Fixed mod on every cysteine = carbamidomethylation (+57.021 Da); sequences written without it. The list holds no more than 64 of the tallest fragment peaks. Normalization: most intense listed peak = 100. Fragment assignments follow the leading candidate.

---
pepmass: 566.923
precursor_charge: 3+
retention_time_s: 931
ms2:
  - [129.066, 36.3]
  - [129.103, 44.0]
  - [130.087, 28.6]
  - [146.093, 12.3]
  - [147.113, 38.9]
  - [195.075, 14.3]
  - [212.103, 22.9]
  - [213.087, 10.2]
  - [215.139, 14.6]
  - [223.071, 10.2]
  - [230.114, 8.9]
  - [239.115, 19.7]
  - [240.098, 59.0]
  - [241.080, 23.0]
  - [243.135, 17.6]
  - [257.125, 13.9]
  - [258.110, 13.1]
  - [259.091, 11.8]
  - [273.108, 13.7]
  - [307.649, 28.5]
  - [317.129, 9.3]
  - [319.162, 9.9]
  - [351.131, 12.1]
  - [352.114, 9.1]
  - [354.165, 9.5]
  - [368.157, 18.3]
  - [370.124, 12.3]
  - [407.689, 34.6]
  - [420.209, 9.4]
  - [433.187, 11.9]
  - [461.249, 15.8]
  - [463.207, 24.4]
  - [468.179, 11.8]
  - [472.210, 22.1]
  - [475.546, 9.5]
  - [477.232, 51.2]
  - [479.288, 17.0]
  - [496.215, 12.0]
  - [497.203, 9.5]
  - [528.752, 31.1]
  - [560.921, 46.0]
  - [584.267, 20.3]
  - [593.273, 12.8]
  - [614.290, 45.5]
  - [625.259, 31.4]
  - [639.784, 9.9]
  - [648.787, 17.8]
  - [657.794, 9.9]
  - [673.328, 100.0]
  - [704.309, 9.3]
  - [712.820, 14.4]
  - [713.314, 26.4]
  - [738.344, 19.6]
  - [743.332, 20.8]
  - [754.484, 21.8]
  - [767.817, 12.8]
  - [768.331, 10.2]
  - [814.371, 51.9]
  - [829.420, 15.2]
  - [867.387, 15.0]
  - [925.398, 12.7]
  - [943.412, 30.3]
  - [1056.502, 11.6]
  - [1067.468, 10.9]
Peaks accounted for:
129.10,y1-H2O
130.09,y1-NH3
147.11,y1
215.14,int. EL-CO
230.11,y5-H2O++
240.10,b2-NH3
241.08,int. EE-H2O
243.14,int. EL
257.13,b2
258.11,int. QE
259.09,int. EE
307.65,y6++
319.16,y3
368.16,b3-NH3
407.69,y8++
420.21,y4
463.21,y9-H2O++
472.21,y9++
477.23,y5
496.22,b4-H2O
497.20,b4-NH3
528.75,y10++
560.92,precursor-H2O+++
584.27,y11-H2O++
593.27,y11++
614.29,y6
625.26,b5-H2O
648.79,y12-H2O++
657.79,y12++
712.82,y13-H2O++
713.31,y13-NH3++
738.34,b6-H2O
743.33,y7
767.82,b14-H2O++
814.37,y8
867.39,b7-H2O
925.40,y9-H2O
943.41,y9
1056.50,y10
1067.47,b9-H2O
Proposed sequence: QQQEELEAEHGTGDK
Estimated confidence: almost certain, 99%
Modified residues: none | Monoisotopic mass: 1697.7493 Da | Share of listed intensity explained: 69% | Cleavages seen: 12 of 14 | Precursor neutral mass: 1697.747 Da

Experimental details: organism=Homo sapiens. For digestion, trypsin was used. The fragmentation method was HCD.